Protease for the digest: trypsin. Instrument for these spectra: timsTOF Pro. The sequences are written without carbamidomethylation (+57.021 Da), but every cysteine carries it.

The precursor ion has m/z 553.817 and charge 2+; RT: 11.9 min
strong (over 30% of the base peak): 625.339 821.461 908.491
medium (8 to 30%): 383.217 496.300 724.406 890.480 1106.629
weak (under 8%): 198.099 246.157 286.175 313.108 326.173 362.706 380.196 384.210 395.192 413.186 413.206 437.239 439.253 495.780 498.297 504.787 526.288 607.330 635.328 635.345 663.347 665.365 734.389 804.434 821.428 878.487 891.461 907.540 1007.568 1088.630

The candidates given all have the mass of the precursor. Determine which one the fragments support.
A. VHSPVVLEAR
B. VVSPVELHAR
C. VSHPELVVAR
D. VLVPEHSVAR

Option: B; peptide: VVSPVELHAR. b and y ions matched: 2 for A, 10 for B, 3 for C and 2 for D.

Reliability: confident
Peak labels: [(246.157, "y2"), (383.217, "y3"), (496.300, "y4"), (625.339, "y5"), (724.406, "y6"), (362.706, "y6²⁺"), (821.461, "y7"), (908.491, "y8"), (1007.568, "y9"), (286.175, "b3"), (607.330, "y5-H2O"), (804.434, "y7-NH3"), (890.480, "y8-H2O"), (891.461, "y8-NH3"), (495.780, "y9-NH3²⁺"), (1106.629, "prec"), (439.253, "int PVEL")]